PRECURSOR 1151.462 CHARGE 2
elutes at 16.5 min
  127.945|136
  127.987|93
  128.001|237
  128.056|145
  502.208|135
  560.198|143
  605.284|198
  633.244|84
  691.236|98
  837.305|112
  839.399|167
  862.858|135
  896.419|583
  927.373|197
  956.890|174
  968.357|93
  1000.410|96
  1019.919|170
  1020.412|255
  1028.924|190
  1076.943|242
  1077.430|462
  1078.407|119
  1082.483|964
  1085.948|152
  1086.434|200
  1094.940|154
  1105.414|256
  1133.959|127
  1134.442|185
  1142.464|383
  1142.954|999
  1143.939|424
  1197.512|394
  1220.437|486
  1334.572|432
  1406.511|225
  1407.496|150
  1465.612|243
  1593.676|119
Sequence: GGMGSGMMQMHDGEGPHRGQNM
ID confidence: 99%
Formula: C88H140N32O31S5; Share of listed intensity explained: 72%; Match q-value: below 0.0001; Protein: Zinc resistance-associated protein homolog (DVU_3384, Q725P0); Protein's organism: Nitratidesulfovibrio vulgaris; Observed mass: 2300.909 Da
Peak identities:
  127.945|136 = none
  127.987|93 = none
  128.001|237 = none
  128.056|145 = none
  502.208|135 = none
  560.198|143 = b7-H2O
  605.284|198 = y5
  633.244|84 = none
  691.236|98 = b8-H2O
  837.305|112 = b9
  839.399|167 = y7
  862.858|135 = y15++
  896.419|583 = y8
  927.373|197 = b18++
  956.890|174 = y17++
  968.357|93 = b10
  1000.410|96 = y18++
  1019.919|170 = b20++
  1020.412|255 = y19-NH3++
  1028.924|190 = y19++
  1076.943|242 = b21++
  1077.430|462 = none
  1078.407|119 = none
  1082.483|964 = y10
  1085.948|152 = none
  1086.434|200 = none
  1094.940|154 = none
  1105.414|256 = b11
  1133.959|127 = none
  1134.442|185 = none
  1142.464|383 = prec-H2O++
  1142.954|999 = prec-NH3++
  1143.939|424 = none
  1197.512|394 = y11
  1220.437|486 = b12
  1334.572|432 = y12
  1406.511|225 = b14
  1407.496|150 = none
  1465.612|243 = y13
  1593.676|119 = y14

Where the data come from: Species in the dataset: Nitratidesulfovibrio vulgaris str. Hildenborough and Methanococcus maripaludis S2. The protease here was trypsin. Instrument used: Orbitrap Exploris 480. Fragmentation used: HCD.